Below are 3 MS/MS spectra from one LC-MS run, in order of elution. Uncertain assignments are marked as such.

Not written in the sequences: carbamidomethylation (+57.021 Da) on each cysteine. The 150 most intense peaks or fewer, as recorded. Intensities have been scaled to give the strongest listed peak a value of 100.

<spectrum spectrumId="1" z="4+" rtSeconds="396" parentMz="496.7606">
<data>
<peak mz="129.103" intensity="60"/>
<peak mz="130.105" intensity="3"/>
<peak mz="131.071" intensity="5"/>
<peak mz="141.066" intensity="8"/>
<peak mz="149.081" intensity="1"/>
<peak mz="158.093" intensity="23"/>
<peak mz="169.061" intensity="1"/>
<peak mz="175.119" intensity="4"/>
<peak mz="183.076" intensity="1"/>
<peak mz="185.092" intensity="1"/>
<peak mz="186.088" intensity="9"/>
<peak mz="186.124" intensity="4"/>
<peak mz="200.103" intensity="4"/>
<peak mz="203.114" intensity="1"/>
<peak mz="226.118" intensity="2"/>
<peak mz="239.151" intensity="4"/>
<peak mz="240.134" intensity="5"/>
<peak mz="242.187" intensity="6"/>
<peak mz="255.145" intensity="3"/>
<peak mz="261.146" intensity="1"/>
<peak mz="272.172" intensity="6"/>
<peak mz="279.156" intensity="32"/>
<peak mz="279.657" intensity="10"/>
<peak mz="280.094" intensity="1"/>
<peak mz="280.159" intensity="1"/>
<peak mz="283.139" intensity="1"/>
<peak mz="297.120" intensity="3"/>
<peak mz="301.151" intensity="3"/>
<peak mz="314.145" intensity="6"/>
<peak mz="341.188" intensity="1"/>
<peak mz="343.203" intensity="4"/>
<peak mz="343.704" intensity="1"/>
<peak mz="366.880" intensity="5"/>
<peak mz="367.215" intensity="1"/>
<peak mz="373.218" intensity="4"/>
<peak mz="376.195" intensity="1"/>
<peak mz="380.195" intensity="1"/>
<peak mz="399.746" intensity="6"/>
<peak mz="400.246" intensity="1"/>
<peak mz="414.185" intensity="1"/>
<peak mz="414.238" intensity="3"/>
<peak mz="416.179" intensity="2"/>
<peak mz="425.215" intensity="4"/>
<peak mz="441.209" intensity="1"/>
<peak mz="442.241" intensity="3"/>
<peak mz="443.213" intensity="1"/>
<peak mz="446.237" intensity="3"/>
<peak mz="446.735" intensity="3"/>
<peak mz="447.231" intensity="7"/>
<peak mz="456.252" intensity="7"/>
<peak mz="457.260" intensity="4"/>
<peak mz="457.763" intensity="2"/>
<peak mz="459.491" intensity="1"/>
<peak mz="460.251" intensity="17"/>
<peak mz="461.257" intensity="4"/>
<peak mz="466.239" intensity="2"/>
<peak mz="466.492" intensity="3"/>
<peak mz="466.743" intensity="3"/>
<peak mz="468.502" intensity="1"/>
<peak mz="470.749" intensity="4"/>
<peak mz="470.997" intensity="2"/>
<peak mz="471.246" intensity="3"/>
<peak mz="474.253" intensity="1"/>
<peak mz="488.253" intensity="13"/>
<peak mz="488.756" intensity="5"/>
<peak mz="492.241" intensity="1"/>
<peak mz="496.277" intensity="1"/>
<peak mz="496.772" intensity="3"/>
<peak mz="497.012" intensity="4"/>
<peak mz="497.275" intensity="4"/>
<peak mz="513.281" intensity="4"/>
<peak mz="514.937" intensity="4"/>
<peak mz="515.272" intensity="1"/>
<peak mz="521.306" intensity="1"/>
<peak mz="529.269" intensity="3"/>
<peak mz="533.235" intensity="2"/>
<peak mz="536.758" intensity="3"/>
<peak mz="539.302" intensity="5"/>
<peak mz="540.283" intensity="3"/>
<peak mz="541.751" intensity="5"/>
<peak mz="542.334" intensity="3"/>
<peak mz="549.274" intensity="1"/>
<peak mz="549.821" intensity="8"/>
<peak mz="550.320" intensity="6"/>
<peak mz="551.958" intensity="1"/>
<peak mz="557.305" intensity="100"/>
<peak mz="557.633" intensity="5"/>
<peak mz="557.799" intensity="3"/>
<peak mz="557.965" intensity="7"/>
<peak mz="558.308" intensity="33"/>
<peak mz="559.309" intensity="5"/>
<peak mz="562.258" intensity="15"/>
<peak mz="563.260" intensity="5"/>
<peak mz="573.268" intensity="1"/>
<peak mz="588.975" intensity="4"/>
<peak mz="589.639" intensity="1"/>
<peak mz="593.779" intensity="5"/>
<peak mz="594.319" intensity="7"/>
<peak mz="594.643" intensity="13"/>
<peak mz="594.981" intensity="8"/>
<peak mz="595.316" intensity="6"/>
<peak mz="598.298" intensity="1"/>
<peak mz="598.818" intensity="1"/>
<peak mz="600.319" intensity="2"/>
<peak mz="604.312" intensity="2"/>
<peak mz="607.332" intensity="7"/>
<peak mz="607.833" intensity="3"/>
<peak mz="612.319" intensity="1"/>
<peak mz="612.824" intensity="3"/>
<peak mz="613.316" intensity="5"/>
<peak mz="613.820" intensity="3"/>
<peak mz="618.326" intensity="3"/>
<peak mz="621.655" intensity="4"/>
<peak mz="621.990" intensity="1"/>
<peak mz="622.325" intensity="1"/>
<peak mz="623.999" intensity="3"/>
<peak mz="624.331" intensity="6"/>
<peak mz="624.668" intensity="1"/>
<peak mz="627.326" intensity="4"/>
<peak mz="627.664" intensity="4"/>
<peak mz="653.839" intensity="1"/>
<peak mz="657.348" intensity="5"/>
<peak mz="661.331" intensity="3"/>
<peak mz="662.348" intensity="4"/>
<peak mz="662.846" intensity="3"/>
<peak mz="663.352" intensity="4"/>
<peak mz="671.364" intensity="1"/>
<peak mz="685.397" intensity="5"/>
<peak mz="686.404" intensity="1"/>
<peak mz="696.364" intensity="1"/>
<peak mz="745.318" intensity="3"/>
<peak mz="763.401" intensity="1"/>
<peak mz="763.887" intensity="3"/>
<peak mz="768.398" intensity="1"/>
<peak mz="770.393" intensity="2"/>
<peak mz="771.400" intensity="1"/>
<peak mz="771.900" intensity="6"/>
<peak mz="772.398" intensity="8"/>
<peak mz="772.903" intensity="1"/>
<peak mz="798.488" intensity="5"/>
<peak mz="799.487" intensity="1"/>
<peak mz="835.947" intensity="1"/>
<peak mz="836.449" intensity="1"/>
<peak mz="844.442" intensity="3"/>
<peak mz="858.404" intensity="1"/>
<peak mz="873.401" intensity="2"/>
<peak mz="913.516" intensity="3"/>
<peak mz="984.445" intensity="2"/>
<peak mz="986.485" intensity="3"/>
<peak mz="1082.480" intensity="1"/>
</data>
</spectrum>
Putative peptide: NAQKSNQN[Deamidated]GKDLKPSTPR
Est. probability: 98%
Bonds covered: 17 of 17
Fragment assignments:
* 557.305 = y5
* 279.156 = y5(2+)
* 158.093 = a2
* 460.251 = y4
* 279.657 = y5(2+) iso1
* 186.088 = b2
* 549.821 = y10(2+)
* 772.398 = y14(2+) iso1
* 607.332 = y11(2+)
* 557.965 = y15(3+) iso1
* 550.320 = y10(2+) iso1
* 771.900 = y14(2+)
* 242.187 = LK internal
* 399.746 = y7(2+)
* 624.331 = y17(3+) iso1
* 314.145 = b3
* 272.172 = y2
* 685.397 = y6
* 366.880 = y10(3+)
* 593.779 = b11(2+)
* 539.302 = y5-18
* 557.633 = y15(3+)
* 798.488 = y7
* 373.218 = y3
* 514.937 = y14(3+)
* 425.215 = b4-17
* 461.257 = y4 iso1
* 186.124 = GK internal
* 343.203 = y6(2+)
* 663.352 = y12-18(2+) iso2
* 200.103 = AQ internal
* 662.348 = y12-18(2+)
* 175.119 = y1
* 297.120 = b3-17
* 255.145 = y2-17
* 529.269 = b5
* 414.238 = GKDL internal
* 301.151 = N[Deamidated]GK internal
* 662.846 = y12-18(2+) iso1
* 540.283 = y5-17
* 442.241 = b4
* 623.999 = y17(3+)
* 607.833 = y11(2+) iso1
* 913.516 = y8
* 600.319 = y16(3+)
* 416.179 = N[Deamidated]GKD internal
* 280.159 = y5(2+) iso2
* 799.487 = y7 iso1
* 400.246 = y7(2+) iso1
* 624.668 = y17(3+) iso2
* 835.947 = y15(2+)
* 343.704 = y6(2+) iso1
* 169.061 = b2-17
* 185.092 = PS internal
* 671.364 = y12(2+)
* 521.306 = y9(2+)
* 515.272 = y14(3+) iso1
* 772.903 = y14(2+) iso2
* 367.215 = y10(3+) iso1
* 836.449 = y15(2+) iso1
* 686.404 = y6 iso1
* 598.818 = y11-17(2+)

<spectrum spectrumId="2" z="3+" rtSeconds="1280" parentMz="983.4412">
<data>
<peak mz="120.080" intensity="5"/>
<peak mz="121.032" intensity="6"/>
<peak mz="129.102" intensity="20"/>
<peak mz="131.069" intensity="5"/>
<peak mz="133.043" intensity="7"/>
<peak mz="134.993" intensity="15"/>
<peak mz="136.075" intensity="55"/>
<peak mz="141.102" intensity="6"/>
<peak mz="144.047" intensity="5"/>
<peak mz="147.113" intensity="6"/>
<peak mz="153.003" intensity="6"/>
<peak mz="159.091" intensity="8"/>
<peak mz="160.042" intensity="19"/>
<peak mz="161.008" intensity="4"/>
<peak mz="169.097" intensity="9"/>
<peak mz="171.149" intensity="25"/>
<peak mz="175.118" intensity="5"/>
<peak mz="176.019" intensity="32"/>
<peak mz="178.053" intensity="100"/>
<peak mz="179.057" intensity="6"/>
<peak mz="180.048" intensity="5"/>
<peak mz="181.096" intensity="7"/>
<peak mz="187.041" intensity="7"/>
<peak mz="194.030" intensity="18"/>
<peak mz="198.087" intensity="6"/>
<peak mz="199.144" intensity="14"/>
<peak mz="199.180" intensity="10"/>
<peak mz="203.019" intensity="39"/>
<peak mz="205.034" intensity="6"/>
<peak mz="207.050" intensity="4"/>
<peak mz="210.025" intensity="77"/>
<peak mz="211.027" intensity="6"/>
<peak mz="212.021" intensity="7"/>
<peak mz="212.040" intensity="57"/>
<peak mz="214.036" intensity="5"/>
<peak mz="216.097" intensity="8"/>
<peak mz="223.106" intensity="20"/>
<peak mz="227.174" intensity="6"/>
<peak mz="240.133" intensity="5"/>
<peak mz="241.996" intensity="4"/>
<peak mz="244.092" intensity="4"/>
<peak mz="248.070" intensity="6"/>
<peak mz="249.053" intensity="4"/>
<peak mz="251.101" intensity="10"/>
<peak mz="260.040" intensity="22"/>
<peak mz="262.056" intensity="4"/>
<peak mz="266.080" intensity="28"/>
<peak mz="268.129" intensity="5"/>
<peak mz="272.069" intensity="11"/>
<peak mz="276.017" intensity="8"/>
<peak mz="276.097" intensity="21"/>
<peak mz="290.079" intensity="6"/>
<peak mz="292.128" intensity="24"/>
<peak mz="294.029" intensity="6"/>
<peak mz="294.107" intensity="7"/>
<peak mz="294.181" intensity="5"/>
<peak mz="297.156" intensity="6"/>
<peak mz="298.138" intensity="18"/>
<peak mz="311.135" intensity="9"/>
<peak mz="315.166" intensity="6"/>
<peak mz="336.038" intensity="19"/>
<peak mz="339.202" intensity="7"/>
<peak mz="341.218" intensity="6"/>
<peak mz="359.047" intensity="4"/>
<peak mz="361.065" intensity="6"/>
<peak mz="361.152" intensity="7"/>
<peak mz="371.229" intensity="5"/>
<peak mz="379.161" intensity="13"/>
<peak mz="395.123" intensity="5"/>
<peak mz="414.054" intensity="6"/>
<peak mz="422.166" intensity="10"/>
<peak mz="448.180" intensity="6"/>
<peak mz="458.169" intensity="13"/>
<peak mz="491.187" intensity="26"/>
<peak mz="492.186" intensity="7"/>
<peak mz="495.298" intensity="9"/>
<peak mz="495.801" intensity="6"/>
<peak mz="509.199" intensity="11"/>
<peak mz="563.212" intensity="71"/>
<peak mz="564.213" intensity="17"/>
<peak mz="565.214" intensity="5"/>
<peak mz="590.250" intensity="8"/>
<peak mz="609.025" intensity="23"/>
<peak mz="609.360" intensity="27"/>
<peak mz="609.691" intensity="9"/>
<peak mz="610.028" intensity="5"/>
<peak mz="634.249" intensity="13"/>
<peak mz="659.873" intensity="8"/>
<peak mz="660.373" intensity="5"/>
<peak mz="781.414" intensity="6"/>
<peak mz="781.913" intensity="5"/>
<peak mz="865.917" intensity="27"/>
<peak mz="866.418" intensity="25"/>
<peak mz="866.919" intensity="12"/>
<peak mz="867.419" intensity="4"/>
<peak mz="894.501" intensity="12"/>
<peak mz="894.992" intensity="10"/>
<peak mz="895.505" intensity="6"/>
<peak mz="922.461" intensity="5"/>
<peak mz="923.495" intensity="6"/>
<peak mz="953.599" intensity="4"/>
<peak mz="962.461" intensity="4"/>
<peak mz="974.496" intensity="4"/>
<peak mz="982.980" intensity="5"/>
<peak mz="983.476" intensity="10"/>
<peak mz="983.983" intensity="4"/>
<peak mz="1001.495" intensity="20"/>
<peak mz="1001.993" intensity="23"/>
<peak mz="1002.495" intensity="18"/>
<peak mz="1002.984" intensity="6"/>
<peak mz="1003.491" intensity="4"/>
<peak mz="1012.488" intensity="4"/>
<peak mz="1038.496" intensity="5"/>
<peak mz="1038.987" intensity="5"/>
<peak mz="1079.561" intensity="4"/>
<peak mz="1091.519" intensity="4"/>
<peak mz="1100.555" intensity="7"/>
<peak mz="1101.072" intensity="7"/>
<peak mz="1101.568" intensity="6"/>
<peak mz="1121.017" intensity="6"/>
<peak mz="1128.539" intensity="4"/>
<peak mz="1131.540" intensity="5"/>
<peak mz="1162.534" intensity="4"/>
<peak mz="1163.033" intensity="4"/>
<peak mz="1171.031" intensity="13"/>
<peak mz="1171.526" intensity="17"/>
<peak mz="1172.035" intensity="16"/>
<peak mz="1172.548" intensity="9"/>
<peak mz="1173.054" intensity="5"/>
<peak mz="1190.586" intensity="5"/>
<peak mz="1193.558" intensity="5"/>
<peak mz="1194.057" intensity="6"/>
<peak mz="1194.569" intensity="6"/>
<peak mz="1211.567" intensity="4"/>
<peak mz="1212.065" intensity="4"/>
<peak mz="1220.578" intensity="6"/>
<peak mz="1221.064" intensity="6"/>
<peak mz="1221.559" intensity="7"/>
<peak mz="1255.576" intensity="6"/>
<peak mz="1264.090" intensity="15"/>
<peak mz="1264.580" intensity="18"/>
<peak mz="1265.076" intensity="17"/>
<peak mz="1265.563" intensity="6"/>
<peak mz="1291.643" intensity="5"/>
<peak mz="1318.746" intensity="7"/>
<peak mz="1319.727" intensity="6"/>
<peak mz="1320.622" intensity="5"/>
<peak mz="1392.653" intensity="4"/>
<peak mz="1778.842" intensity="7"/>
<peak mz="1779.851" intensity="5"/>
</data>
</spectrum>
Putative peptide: [Carbamyl]-SYQSVTCQVTHEGHTVEKSLAPAECS
Est. probability: 35%
Fragment assignments:
* 563.212 = y5
* 136.075 = immonium Y
* 266.080 = y2
* 491.187 = b4-18
* 276.097 = b2-18
* 298.138 = PAE internal
* 564.213 = y5 iso1
* 1171.526 = y21(2+) iso1
* 1172.035 = y21(2+) iso2
* 1264.090 = y23(2+)
* 379.161 = YQS internal
* 1171.031 = y21(2+)
* 458.169 = PAEC internal
* 634.249 = y6
* 509.199 = b4
* 422.166 = b3
* 590.250 = b5-18
* 361.152 = VTC internal
* 294.107 = b2
* 133.043 = immonium C(cam)
* 492.186 = b4-18 iso1
* 248.070 = y2-18
* 1194.569 = b21(2+) iso2
* 315.166 = QSV internal
* 1194.057 = b21(2+) iso1
* 1255.576 = y23-17(2+)
* 297.156 = QSV-18 internal
* 1220.578 = y22(2+)
* 395.123 = y3
* 1193.558 = b21(2+)
* 240.133 = APA internal
* 565.214 = y5 iso2
* 1190.586 = y11
* 1091.519 = y10
* 962.461 = y9
* 1212.065 = y22-18(2+) iso1
* 1163.033 = y21-17(2+) iso1
* 1162.534 = y21-17(2+)
* 1211.567 = y22-18(2+)

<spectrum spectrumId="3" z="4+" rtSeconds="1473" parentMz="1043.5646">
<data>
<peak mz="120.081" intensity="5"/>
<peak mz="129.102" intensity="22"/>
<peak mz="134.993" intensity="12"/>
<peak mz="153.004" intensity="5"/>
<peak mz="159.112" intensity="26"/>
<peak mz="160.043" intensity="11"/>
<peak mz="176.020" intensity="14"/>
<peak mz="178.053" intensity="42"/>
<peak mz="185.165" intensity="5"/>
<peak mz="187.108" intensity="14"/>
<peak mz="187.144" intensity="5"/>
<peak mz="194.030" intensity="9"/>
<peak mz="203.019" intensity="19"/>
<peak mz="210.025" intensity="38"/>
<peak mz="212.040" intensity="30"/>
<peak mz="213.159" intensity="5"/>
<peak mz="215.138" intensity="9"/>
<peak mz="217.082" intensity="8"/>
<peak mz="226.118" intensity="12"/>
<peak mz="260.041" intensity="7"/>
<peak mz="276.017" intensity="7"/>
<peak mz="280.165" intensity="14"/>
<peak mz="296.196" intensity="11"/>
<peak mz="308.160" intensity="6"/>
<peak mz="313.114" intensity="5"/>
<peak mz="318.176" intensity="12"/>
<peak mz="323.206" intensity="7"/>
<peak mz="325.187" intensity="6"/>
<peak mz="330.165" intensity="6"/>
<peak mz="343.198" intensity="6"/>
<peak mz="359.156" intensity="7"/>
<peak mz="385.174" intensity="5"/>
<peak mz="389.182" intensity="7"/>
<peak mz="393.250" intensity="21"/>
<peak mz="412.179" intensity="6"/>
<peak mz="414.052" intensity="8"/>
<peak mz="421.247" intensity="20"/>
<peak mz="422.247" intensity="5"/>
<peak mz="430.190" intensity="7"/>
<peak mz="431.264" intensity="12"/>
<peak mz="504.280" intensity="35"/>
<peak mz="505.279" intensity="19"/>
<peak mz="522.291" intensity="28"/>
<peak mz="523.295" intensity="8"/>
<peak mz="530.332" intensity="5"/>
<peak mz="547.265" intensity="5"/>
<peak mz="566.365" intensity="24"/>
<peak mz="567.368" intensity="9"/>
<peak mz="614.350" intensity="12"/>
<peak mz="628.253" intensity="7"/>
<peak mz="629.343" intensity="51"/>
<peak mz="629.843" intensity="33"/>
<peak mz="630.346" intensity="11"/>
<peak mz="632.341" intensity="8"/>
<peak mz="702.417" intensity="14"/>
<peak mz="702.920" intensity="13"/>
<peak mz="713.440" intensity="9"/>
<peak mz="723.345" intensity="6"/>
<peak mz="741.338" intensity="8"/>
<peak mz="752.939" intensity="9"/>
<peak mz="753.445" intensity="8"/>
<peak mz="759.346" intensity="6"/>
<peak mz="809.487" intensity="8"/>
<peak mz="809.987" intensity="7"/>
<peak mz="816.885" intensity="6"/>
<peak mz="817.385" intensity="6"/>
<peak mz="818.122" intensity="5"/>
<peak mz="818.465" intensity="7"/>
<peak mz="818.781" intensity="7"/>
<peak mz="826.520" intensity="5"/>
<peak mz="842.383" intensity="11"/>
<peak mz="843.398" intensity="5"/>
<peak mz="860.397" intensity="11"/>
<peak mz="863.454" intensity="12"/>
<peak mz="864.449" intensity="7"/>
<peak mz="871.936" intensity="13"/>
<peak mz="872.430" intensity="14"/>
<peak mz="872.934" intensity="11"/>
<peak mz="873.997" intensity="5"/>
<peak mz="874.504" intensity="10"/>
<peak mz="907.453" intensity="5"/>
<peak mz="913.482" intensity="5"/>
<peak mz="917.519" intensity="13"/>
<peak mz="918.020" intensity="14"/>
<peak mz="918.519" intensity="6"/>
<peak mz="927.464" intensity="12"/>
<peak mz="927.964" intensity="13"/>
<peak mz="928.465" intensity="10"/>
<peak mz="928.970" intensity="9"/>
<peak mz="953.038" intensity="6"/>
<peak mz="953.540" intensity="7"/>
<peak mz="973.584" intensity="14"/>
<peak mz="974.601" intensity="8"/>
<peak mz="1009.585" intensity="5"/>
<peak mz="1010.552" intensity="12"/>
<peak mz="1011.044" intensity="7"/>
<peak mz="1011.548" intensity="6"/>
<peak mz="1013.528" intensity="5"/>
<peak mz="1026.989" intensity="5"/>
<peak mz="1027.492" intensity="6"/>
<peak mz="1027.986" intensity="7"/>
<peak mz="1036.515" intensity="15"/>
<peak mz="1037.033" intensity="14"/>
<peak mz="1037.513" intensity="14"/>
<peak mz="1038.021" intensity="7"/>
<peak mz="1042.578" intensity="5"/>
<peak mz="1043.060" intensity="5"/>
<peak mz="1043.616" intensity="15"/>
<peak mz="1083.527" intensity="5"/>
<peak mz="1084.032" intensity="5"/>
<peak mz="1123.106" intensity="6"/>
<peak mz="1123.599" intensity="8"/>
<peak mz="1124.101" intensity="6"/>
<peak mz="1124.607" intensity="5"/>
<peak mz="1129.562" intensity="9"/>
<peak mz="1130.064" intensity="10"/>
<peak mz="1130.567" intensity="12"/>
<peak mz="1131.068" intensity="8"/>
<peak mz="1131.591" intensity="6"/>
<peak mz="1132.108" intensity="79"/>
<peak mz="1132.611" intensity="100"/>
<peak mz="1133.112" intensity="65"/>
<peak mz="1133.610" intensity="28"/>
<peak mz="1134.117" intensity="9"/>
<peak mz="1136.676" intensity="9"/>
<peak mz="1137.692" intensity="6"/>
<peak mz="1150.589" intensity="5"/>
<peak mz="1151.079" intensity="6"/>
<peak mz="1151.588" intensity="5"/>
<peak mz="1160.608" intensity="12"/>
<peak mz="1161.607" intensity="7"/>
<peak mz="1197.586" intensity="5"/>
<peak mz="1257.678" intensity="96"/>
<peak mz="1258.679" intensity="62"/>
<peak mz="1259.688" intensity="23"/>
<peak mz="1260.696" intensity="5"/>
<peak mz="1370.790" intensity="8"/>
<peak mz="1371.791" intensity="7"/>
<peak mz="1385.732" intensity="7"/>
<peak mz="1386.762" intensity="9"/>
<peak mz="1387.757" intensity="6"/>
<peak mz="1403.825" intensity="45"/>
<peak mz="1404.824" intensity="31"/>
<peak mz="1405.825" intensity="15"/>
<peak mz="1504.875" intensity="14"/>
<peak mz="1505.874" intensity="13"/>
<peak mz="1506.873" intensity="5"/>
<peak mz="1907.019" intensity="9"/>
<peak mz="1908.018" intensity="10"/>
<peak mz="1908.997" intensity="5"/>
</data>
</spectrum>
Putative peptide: TLTVLHPLRAADGSIM[Oxidation]NETDLAGPVVFCLAFGATLLLAGK with an M+2 precursor
Est. probability: 55%
Fragment assignments:
* 129.102 = y1-18
* 973.584 = y10-17
* 918.020 = y18(2+) iso1
* 187.108 = y2-17
* 917.519 = y18(2+)
* 215.138 = b2
* 953.540 = y19(2+) iso1
* 953.038 = y19(2+)
* 918.519 = y18(2+) iso2
* 1043.060 = p(4+)
* 120.081 = immonium F
* 187.144 = a2
* 1009.585 = y20(2+)

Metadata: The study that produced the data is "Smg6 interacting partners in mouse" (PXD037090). Source species: Mus musculus. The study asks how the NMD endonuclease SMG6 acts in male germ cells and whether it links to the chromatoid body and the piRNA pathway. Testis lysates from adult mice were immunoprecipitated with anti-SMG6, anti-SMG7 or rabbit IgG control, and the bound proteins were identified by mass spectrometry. Proteins were cut into peptides with trypsin. Recorded with HCD fragmentation (instrument: LTQ Orbitrap Elite).